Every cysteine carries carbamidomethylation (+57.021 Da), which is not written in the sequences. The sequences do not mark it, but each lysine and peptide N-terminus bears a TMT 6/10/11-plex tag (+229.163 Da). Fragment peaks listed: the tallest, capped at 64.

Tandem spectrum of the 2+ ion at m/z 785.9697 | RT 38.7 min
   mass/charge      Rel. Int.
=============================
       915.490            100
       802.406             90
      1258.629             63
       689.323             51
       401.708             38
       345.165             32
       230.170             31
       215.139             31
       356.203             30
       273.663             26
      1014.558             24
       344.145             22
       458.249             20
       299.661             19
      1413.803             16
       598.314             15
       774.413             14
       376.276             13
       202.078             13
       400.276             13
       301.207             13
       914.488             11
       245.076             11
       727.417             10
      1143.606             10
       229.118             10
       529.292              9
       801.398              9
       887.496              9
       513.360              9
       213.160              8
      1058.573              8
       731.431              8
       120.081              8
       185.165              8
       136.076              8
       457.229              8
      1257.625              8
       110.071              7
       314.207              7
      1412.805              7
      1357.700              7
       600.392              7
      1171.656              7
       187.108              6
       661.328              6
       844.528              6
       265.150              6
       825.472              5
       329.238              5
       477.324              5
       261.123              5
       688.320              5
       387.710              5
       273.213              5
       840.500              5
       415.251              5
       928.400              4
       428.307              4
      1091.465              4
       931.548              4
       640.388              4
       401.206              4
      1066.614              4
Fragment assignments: 376.276 [y1], 477.324 [y2], 640.388 [y3], 727.417 [y4], 840.500 [y5], 1058.573 [y7], 1171.656 [y8], 301.207 [b1], 400.276 [b2], 513.360 [b3], 600.392 [b4], 731.431 [b5], 931.548 [b7], 273.213 [a1], 136.076 [Y immonium], 230.170 [intact tag]
Proposed sequence: AVLSMISYTK (0.90)
Modified residues: only the fixed ones; Elemental formula: C66[13C]8H125N13[15N]2O19S; Precursor mass error: +2.7 ppm; Bond coverage: 9 of 9; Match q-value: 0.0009; Observed mass: 1569.925 Da; Residues whose order the peaks leave open: none

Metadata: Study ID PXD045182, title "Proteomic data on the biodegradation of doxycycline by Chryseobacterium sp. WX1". Species: Chryseobacterium sp. P567. Sample conditions: strain: WX1; material: cells; time: 24 h; medium: doxycycline degradation medium. enzyme=trypsin. The instrument in this experiment was Orbitrap Exploris 480; ions were fragmented by HCD.